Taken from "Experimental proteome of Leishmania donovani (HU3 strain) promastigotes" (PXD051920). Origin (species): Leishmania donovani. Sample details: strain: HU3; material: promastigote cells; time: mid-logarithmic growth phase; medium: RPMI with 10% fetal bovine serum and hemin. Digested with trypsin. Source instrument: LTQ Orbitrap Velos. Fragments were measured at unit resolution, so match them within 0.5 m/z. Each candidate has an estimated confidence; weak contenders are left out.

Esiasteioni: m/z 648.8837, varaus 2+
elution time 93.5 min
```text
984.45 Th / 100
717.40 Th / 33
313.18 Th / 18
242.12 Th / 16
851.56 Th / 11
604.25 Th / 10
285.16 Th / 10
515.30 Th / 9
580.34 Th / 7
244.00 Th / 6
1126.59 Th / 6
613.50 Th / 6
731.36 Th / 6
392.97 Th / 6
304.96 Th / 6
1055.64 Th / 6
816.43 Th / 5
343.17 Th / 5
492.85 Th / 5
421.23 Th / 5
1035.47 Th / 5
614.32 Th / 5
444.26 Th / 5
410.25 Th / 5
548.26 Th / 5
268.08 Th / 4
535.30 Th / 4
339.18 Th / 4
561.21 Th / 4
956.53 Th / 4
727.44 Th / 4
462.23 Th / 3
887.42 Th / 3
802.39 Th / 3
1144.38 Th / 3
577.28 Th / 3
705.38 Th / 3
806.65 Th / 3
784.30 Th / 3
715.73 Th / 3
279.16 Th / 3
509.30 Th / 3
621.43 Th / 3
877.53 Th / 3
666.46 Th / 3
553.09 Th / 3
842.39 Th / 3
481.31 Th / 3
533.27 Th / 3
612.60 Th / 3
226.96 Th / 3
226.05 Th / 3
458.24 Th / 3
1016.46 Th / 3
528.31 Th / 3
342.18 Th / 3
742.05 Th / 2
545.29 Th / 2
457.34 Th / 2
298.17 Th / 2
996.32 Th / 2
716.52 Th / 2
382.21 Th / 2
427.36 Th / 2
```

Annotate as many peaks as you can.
[(717.40, "y7"), (816.43, "y8 +V"), (887.42, "y9 +A"), (444.26, "y9^2"), (984.45, "y10 +P"), (1055.64, "y11 +A"), (528.31, "y11^2"), (1126.59, "y12 +A"), (242.12, "b3 +AVA"), (313.18, "b4 +A"), (410.25, "b5 +P"), (481.31, "b6 +A"), (580.34, "b7 +V"), (877.53, "b10 +PTV"), (604.25, "y13-H2O^2"), (285.16, "a4"), (382.21, "a5")]

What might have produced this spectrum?
AVAAPAVPTVSVSK
Reliability: very strong, 99%
Not ruled out: none